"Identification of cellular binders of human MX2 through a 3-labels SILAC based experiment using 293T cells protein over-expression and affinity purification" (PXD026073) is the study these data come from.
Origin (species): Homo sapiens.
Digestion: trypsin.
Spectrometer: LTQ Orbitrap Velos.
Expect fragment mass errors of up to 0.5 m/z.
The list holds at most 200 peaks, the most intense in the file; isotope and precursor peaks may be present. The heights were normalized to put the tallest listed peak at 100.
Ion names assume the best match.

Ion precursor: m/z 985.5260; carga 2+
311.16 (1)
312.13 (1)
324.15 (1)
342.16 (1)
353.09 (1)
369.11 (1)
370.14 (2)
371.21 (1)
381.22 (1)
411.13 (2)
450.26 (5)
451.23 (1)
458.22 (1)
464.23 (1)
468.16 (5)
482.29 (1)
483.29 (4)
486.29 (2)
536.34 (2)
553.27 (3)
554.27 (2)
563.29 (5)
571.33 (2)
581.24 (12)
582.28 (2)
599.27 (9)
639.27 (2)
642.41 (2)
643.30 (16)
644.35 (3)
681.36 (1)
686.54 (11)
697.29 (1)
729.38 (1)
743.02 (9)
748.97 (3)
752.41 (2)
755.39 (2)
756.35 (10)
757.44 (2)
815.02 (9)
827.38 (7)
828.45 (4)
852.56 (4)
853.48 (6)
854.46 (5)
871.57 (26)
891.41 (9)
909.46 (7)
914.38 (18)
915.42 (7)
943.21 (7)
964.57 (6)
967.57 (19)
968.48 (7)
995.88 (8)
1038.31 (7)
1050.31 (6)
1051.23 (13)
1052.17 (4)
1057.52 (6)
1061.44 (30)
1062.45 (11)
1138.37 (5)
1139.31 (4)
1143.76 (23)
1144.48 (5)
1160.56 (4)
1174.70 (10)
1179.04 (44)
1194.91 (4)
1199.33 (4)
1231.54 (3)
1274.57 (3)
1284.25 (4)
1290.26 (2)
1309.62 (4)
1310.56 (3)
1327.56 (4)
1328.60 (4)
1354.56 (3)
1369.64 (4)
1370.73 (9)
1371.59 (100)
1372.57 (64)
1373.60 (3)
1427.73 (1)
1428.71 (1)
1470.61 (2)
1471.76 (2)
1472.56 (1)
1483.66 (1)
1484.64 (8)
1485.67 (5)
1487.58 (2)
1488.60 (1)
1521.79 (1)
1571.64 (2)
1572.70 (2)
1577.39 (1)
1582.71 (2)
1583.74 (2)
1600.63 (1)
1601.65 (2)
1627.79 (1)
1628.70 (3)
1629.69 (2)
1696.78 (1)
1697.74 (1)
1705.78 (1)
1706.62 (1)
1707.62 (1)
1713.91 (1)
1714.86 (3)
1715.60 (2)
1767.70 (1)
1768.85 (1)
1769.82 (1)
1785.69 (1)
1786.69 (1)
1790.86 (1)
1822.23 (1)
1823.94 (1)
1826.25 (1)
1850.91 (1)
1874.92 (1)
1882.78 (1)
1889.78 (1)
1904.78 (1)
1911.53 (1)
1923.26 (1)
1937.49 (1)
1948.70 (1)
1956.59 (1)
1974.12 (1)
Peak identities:
| m/z | ion |
|---|---|
| 370.14 | y(3) |
| 468.16 | b(5)-H2O |
| 483.29 | y(4) |
| 571.33 | a(6) |
| 581.24 | b(6)-H2O |
| 599.27 | b(6) |
| 643.30 | y(5) |
| 644.35 | y(5) 13C |
| 686.54 | y(12)++ |
| 743.02 | y(13)++ |
| 756.35 | y(6) |
| 757.44 | y(6) 13C |
| 815.02 | y(15)++ |
| 827.38 | y(7) |
| 828.45 | y(7) 13C |
| 871.57 | y(16)++ |
| 891.41 | b(9)-H2O |
| 909.46 | b(9) |
| 914.38 | y(8) |
| 915.42 | y(8) 13C |
| 1061.44 | y(9) |
| 1062.45 | y(9) 13C |
| 1160.56 | y(10) |
| 1274.57 | y(11) |
| 1309.62 | b(13)-H2O |
| 1327.56 | b(13) |
| 1328.60 | b(13) 13C |
| 1354.56 | y(12)-NH3 |
| 1371.59 | y(12) |
| 1372.57 | y(12) 13C |
| 1484.64 | y(13) |
| 1485.67 | y(13) 13C |
| 1571.64 | y(14) |
| 1572.70 | y(14) 13C |
| 1583.74 | b(15)-NH3 |
| 1628.70 | y(15) |
| 1629.69 | y(15) 13C |
| 1714.86 | b(16) |
Proposed sequence: EVLGSLPNVFSALC[Carbamidomethyl]LNAR[Label:13C(6)15N(4)]
Certainty: almost certain
Other contenders: none close
Modifications: carbamidomethylation on C14 and a heavy SILAC label on R18 | Chemical formula: C80[13C]6H142N20[15N]4O26S | Precursor error: +2.2 ppm | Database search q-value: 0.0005 | From protein: E3 ubiquitin-protein ligase HUWE1 (HUWE1, Q7Z6Z7) | Location: 599-616 | Organism: Homo sapiens | Neutral mass: 1969.037 Da | Order not shown by the fragments: E1-V2, A17-R18